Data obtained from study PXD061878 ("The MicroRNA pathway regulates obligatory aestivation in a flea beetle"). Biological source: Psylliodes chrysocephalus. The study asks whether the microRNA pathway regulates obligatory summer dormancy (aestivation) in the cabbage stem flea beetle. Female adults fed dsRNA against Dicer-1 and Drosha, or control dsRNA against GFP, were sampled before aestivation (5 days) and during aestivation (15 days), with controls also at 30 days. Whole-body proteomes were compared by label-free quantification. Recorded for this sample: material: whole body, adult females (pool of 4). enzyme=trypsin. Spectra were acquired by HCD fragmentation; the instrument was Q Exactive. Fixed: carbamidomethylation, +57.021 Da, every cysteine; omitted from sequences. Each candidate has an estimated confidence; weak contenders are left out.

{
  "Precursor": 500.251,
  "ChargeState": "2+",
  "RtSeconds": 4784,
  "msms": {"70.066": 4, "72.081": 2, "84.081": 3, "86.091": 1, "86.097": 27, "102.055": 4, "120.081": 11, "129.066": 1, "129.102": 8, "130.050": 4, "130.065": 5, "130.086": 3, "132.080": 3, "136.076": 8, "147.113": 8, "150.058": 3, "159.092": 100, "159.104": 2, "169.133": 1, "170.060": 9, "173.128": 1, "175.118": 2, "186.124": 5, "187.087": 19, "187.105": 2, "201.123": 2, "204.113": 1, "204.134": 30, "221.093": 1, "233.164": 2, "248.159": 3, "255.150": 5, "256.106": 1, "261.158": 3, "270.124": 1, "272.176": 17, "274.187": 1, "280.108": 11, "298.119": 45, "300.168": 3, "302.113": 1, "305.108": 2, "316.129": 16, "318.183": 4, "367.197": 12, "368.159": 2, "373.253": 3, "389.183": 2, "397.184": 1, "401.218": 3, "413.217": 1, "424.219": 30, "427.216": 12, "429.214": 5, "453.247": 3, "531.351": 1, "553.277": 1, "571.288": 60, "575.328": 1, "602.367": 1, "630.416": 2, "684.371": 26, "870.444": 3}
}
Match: (ac)-SWIFGYGK
Est. probability: 0.99
Competing matches: n/a
Calculated mass: 998.4862 Da | Explained intensity: 82% | Bonds covered: 7 of 7 | Protein match: AAA+ ATPase domain-containing protein (PSYICH_LOCUS5136, A0A9P0CT69) | Organism: Psylliodes chrysocephalus | Observed mass: 998.487 Da
Assignments:
y1	147.113
y2	204.134
y3	367.197
y4	424.219
y5	571.288
y6	684.371
y7	870.444
b1	130.050
b2	316.129
b3	429.214
y1-H2O	129.102
y1-NH3	130.086
y2-H2O	186.124
y2-NH3	187.105
y7-NH3^2	427.216
b2-H2O	298.119
a1	102.055
a3	401.218
internal GY	221.093
internal IF-CO	233.164
internal IF	261.158
internal WI-CO	272.176
internal WI	300.168
internal IFG	318.183
internal FGY	368.159
imm(K-NH3)	84.081
imm(L/I)	86.097
imm(F)	120.081
imm(Y)	136.076
imm(W)	159.092